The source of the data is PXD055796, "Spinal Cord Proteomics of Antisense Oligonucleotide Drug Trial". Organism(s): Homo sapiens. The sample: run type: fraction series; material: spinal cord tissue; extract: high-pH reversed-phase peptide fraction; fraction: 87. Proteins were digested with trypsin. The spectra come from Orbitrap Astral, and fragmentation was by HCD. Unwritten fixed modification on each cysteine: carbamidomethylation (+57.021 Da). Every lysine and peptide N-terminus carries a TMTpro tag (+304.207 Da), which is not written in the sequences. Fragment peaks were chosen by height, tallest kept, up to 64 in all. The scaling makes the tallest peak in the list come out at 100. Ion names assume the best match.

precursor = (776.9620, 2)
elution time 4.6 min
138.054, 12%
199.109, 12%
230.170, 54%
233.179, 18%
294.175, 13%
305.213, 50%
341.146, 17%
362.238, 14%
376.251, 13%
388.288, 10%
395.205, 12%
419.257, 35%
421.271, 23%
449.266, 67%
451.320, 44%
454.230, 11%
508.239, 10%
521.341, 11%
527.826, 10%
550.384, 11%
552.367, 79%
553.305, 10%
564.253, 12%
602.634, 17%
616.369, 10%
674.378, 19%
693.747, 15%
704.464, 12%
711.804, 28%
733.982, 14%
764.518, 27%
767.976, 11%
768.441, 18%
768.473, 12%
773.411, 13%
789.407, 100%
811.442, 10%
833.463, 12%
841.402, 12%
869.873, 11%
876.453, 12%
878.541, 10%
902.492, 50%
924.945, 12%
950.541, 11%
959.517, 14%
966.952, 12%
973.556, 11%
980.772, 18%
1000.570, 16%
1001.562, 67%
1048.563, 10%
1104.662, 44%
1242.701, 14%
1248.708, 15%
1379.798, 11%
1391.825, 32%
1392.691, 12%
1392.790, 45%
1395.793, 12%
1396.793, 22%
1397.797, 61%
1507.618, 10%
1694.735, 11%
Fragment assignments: 451.320: y1 +K | 552.367: y2 +T | 764.518: y4 +LV | 1104.662: y7 +PQD | 362.238: b1 +G | 449.266: b2 +S | 674.378: b4 +PQ | 789.407: b5 +D | 902.492: b6 +L | 1001.562: b7 +V | 421.271: a2 | 768.441: precursor-NH3^2+ | 341.146: PQD internal | 454.230: PQDL internal | 305.213: tag ion
Sequence: GSPQDLVTK, 99%
PTMs: only the fixed ones; Matched intensity: 44%; Bond coverage: 7 of 8; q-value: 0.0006; Taxon: Homo sapiens; Measured neutral mass: 1551.909 Da